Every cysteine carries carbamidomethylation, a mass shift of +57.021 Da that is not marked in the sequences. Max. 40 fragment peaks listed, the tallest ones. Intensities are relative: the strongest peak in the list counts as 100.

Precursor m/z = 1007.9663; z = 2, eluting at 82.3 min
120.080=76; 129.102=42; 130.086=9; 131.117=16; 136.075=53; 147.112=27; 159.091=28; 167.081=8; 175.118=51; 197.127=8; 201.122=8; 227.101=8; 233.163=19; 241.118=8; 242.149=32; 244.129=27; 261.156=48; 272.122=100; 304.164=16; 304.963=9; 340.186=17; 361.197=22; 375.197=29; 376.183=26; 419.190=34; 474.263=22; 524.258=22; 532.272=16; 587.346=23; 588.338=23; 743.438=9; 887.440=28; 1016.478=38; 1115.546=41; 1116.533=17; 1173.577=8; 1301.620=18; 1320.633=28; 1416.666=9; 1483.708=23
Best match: LQQDDNWVESYLYWR (firm)
Elemental formula: C93H127N23O28
Theoretical neutral mass: 2013.9221 Da
Share of listed intensity explained: 32%
Bond coverage: 8 of 14
Protein: Motile sperm domain-containing protein 2 (Mospd2, Q9CWP6)
Organism: Mus musculus
Annotated peaks:
136.075 → imm(Y)
159.091 → imm(W)
175.118 → y(1)+
242.149 → b(2)+
361.197 → y(2)+
524.258 → y(3)+
887.440 → y(6)+
1016.478 → y(7)+
1115.546 → y(8)+
1301.620 → y(9)+

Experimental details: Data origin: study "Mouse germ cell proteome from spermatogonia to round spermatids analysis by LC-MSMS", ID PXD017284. Sample from Mus musculus. Recorded for this sample: material: male germ cells; fraction: fraction 2. The proteins were cleaved with trypsin. Instrument: Q Exactive HF; fragmentation: HCD.